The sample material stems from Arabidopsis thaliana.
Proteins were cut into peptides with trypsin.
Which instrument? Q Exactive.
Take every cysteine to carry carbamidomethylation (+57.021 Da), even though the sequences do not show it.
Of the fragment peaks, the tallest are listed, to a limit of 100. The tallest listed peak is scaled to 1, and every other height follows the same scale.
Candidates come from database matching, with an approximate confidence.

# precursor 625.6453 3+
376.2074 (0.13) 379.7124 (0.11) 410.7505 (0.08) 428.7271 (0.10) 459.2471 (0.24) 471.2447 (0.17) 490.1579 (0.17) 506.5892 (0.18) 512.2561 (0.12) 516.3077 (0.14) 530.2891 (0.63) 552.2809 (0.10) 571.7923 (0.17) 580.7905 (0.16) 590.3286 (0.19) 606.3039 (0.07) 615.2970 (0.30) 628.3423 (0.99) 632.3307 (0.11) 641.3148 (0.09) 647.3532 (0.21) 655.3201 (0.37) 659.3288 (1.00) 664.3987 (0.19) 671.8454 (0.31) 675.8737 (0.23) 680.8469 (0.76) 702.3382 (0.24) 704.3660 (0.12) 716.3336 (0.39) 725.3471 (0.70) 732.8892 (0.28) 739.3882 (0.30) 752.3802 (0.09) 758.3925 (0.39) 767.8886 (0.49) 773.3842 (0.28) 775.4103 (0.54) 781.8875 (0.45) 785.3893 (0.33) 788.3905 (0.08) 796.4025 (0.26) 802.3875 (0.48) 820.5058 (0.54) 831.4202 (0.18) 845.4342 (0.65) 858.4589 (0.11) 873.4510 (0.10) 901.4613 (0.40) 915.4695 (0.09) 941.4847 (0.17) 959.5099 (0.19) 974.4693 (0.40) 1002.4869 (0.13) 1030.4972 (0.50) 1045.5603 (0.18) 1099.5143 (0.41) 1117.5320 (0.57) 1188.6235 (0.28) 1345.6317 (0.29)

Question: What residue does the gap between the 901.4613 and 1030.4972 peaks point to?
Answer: Observed 129.0359, residue mass 129.0426, matched to glutamate (E).

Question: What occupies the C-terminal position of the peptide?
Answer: It is arginine (R).

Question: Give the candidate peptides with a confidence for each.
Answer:
- [-17.0265]-QTANTRFVESVEAHFR: 99%

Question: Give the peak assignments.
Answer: y3+ +HFR = 459.2471; y4+ +A = 530.2891; y5+ +E = 659.3288; y6+ +V = 758.3925; y7+ +S = 845.4342; y8+ +E = 974.4693; y12++ = 739.3882; y13++ +N = 796.4025; b6+ = 655.3201; b7+ +F = 802.3875; b8+ +V = 901.4613; b9+ +E = 1030.4972; b10+ +S = 1117.5320; b12+ +VE = 1345.6317; y5-H2O+ = 641.3148; y15-H2O++ = 873.4510; b10-H2O+ = 1099.5143

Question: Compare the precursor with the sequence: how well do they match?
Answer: Computed m/z 625.6430, giving +3.7 ppm error.

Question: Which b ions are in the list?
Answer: b6, b7, b8, b9, b10 and b12.

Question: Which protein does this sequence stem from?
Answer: Large ribosomal subunit protein uL1c (RPL1, Q9LY66), residues 140 to 155; it is shared, with other genes numbering 3.